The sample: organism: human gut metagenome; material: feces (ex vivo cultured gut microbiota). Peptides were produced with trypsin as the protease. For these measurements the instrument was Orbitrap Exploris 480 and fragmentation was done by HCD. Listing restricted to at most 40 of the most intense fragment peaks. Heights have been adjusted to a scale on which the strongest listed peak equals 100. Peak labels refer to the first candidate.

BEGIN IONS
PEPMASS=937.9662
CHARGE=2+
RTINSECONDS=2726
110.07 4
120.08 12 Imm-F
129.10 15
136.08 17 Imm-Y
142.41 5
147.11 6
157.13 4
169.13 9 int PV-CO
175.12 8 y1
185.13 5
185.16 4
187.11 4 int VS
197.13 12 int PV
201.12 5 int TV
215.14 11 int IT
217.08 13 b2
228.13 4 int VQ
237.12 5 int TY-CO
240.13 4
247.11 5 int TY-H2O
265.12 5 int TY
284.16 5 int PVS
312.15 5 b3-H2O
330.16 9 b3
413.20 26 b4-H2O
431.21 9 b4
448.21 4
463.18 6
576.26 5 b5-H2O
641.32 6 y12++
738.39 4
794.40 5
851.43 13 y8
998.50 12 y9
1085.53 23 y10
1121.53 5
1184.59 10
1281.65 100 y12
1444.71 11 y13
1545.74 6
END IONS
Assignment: TDITYPVSFGGFTVQSR, 0.99
PTMs: none
Bonds covered: 8 of 16
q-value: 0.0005
Measured neutral mass: 1873.918 Da
Stretches of unproven order: T1-D2, P6-V7, G10-S16